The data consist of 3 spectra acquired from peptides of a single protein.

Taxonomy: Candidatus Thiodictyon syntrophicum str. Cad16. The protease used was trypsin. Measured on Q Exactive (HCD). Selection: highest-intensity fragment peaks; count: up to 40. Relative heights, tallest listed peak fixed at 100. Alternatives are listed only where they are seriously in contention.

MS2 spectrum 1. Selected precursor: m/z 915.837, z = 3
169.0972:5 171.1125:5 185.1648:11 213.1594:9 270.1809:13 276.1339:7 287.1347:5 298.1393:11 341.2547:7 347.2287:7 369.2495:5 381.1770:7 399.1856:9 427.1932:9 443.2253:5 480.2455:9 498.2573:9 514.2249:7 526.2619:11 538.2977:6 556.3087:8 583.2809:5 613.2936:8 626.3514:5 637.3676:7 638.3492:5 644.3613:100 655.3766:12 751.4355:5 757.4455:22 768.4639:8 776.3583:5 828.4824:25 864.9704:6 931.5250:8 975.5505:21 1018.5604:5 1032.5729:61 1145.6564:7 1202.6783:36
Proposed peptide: VIGVNTAIYSPTGGNVGIGFAIPAETVK [very strong]
Assigned peaks:
  347.2287 y3
  644.3613 y6
  757.4455 y7
  828.4824 y8
  975.5505 y9
  1032.5729 y10
  1145.6564 y11
  1202.6783 y12
  213.1594 b2
  270.1809 b3
  369.2495 b4
  655.3766 b7
  768.4639 b8
  931.5250 b9
  1018.5604 b10
  626.3514 y6-H2O
  637.3676 b7-H2O
  638.3492 b7-NH3
  751.4355 b8-NH3
  185.1648 a2
  341.2547 a4
  169.0972 internal-PA
  171.1125 internal-IG
  276.1339 internal-GFA
  287.1347 internal-NTA
  298.1393 internal-PAE
  399.1856 internal-PAET
  427.1932 internal-PTGGN
  498.2573 internal-PAETV
  526.2619 internal-PTGGNV

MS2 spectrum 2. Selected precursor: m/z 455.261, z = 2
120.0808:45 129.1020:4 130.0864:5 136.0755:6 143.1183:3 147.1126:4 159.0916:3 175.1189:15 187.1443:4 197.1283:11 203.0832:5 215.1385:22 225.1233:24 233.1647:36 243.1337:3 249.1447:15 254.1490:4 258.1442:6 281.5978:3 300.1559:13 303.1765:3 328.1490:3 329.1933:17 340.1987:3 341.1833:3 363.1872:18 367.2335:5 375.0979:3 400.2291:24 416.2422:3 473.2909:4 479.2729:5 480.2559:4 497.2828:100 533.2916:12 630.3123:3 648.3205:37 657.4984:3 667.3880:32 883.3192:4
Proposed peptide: ELGLPPGAR [very strong]
Assigned peaks:
  175.1189 y1
  303.1765 y3
  400.2291 y4
  497.2828 y5
  249.1447 y5++
  667.3880 y7
  243.1337 b2
  300.1559 b3
  480.2559 y5-NH3
  225.1233 b2-H2O
  215.1385 a2

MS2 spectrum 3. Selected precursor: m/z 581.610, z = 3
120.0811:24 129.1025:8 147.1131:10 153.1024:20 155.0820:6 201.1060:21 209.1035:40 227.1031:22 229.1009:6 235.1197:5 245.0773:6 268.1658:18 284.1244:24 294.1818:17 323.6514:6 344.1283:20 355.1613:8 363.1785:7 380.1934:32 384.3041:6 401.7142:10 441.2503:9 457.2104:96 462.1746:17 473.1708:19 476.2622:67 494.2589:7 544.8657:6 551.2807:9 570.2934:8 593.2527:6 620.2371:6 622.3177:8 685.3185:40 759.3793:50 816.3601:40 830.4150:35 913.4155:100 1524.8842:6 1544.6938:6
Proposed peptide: AHPGLPEGAPMDEFFK [very strong]
Assigned peaks:
  147.1131 y1
  294.1818 y2
  441.2503 y3
  570.2934 y4
  685.3185 y5
  816.3601 y6
  913.4155 y7
  457.2104 y7++
  209.1035 b2
  363.1785 b4
  476.2622 b5
  759.3793 b8
  380.1934 b8++
  830.4150 b9
  129.1025 y1-H2O
  155.0820 internal-PG
  201.1060 internal-PM-CO
  227.1031 internal-PE
  229.1009 internal-PM
  235.1197 internal-HP
  245.0773 internal-DE
  268.1658 internal-PGL
  284.1244 internal-PEG
  344.1283 internal-PMD
  355.1613 internal-PEGA
  473.1708 internal-PMDE
  494.2589 internal-PGLPE
  551.2807 internal-PGLPEG
  620.2371 internal-PMDEF
  120.0811 immonium F

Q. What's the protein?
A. Probable periplasmic serine endoprotease DegP-like (THSYN_08135, A0A2K8U794).

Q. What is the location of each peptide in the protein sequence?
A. AHPGLPEGAPMDEFFK (102-117), VIGVNTAIYSPTGGNVGIGFAIPAETVK (270-297), ELGLPPGAR (442-450).

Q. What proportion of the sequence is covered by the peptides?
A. 53 of 522 residues (10%).